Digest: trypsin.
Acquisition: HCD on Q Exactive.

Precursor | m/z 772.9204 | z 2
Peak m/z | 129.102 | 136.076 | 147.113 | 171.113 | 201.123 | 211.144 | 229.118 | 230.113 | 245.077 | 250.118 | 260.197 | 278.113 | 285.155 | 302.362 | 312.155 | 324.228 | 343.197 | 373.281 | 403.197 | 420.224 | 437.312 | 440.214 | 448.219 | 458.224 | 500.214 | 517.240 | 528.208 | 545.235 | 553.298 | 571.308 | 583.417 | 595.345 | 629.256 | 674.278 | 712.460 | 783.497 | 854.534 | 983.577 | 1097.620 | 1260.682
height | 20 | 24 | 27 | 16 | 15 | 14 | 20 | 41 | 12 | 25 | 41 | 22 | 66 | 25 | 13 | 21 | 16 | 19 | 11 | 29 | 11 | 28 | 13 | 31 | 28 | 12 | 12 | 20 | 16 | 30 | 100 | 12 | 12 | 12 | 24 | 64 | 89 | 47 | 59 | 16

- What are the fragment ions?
  y1-H2O at 129.102; imm(Y) at 136.076; y1 at 147.113; b2 at 171.113; int PL at 211.144; int NY-CO at 250.118; y2 at 260.197; int NY at 278.113; b3 at 285.155; int PLI at 324.228; y3 at 373.281; a4 at 420.224; int PLII at 437.312; b4 at 448.219; b5-NH3 at 545.235; y5 at 583.417; b6-NH3 at 674.278; y6 at 712.460; y7 at 783.497; y8 at 854.534; y9 at 983.577; y10 at 1097.620; y11 at 1260.682

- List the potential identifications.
  LGNYNEAAEPLIIK
Estimated confidence: firm, 99%

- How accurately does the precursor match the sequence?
  Compared with the calculated m/z (772.9196), the error amounts to +1.1 ppm.

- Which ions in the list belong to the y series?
  y1, y2, y3, y5, y6, y7, y8, y9, y10 and y11.

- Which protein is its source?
  Enhanced entry protein EnhC (enhC, Q9XDH8), residues 30 to 43 (shared; other genes: 4).

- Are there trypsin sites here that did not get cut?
  There are none.